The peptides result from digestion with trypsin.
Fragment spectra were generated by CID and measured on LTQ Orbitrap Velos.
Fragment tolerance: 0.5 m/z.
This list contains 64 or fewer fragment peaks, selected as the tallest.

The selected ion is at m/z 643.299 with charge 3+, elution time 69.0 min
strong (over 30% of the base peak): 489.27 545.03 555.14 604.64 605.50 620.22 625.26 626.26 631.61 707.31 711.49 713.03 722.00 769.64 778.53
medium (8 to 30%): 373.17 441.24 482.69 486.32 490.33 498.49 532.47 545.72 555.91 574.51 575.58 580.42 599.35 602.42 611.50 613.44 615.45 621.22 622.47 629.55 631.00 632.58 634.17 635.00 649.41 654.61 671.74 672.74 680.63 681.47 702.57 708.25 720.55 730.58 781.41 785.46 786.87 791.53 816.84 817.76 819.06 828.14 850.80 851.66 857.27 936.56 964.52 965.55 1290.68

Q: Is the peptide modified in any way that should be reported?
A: No.

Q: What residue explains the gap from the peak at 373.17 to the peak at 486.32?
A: Difference 113.15, in line with leucine or isoleucine (L/I) (residue mass 113.08).

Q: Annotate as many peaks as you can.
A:
489.27  y4
620.22  y5
707.31  y6
532.47  y9++
722.00  y12++
828.14  y14++
373.17  b4
486.32  b5
649.41  b6
611.50  b11++
720.55  b13++
1290.68  b12-H2O
711.49  b13-H2O++
482.69  y8++ or b9++
602.42  b11-H2O++ or y5-H2O
778.53  y13++ or y7
964.52  y8 or b9
490.33  y4 iso1
621.22  y5 iso1
708.25  y6 iso1

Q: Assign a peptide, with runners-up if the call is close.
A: GTDVLYTDVWASMGQER - secure, 99%

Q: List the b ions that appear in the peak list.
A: b4, b5, b6, b11 and b13.